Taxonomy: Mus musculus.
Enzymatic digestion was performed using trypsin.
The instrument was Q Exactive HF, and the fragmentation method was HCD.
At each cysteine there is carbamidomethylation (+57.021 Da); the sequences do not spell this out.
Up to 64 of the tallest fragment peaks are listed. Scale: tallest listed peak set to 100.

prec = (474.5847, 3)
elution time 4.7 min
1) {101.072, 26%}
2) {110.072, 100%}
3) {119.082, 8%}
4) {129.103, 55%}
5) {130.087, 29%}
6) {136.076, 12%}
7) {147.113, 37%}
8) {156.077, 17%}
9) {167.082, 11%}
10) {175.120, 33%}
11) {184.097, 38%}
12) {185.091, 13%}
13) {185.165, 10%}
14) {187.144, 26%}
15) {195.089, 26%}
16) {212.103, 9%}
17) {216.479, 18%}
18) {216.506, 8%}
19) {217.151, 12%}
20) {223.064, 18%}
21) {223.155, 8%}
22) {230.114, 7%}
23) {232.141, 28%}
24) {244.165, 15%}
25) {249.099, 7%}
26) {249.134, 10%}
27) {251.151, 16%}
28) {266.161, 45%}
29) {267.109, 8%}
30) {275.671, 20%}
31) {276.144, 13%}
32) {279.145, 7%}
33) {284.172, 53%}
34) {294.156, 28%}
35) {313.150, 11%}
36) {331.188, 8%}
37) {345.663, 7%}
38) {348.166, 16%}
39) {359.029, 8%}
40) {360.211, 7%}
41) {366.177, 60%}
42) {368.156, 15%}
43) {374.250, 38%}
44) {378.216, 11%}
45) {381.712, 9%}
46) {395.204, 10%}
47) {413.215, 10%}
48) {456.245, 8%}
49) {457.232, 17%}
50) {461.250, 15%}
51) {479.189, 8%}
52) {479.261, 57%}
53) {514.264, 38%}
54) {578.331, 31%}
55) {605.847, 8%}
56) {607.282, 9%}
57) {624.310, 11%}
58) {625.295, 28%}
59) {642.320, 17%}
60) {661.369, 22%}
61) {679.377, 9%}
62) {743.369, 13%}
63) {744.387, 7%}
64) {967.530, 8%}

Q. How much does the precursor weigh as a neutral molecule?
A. 1420.732 Da [(m/z − 1.00728) × 3].

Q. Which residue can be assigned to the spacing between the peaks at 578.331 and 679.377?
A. A residue mass of 101.048, that of threonine (T), matches the observed gap of 101.046.

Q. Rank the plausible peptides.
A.
1) K[Succinyl]HLVTTQTEHK - 0.99

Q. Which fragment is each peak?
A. Q immonium = 101.072; H immonium = 110.072; y(1)-18 = 129.103; y(1)-17 = 130.087; y(1) = 147.113; internal TQ-18 = 212.103; internal HL-28 = 223.155; internal TQ = 230.114; internal EH-18 = 249.099; internal HL = 251.151; y(2)-18 = 266.161; internal EH = 267.109; y(2) = 284.172; y(5)-17^2 = 313.150; b(5)-18^2 = 331.188; b(2)-18 = 348.166; b(2) = 366.177; internal TEH = 368.156; b(6)-18^2 = 381.712; y(3)-18 = 395.204; y(3) = 413.215; b(3)-18 = 461.250; b(3) = 479.261; y(4) = 514.264; b(4) = 578.331; y(5)-18 = 624.310; y(5)-17 = 625.295; y(5) = 642.320; b(5)-18 = 661.369; b(5) = 679.377; y(6) = 743.369

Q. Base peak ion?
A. What appears at m/z 110.072 is H immonium, namely the immonium ion of histidine.

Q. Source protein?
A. Cysteine desulfurase (Nfs1, Q9Z1J3), residues 149 to 159.

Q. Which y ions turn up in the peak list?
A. y1, y2, y3, y4, y5 and y6.